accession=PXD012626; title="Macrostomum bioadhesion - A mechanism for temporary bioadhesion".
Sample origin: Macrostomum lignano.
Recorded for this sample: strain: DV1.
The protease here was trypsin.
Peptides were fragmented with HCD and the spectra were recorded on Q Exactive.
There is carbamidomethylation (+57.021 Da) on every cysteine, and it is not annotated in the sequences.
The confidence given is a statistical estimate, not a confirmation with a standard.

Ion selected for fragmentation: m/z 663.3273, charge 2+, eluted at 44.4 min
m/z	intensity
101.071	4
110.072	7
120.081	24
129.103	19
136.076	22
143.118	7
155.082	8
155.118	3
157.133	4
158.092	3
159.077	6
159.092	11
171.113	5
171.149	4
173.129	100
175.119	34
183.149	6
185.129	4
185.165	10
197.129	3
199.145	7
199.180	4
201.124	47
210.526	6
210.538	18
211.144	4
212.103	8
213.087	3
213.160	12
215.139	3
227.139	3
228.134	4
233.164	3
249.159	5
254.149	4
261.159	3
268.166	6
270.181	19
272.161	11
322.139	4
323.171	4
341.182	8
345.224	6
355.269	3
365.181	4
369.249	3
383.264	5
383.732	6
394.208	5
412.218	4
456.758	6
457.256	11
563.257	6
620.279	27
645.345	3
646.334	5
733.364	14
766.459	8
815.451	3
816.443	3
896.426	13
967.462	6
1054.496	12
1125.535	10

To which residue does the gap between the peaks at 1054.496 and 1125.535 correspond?
The gap amounts to 71.039; the matching residue is alanine (A) at residue mass 71.037.

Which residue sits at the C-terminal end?
R, that is, arginine.

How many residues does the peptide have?
Residues: 12.

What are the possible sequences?
SLASAYIGSWDR, 0.99

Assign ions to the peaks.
[(136.076, "imm. Y"), (143.118, "int. IG-CO"), (157.133, "int. LA-CO"), (158.092, "y1-NH3+"), (159.077, "int. AS"), (159.092, "imm. W"), (171.113, "int. IG"), (173.129, "a2+"), (175.119, "y1+"), (185.129, "int. LA"), (201.124, "b2+"), (254.149, "b3-H2O+"), (272.161, "b3+"), (322.139, "int. SAY"), (341.182, "b4-H2O+"), (412.218, "b5-H2O+"), (563.257, "y4+"), (620.279, "y5+"), (733.364, "y6+"), (896.426, "y7+"), (967.462, "y8+"), (1054.496, "y9+"), (1125.535, "y10+")]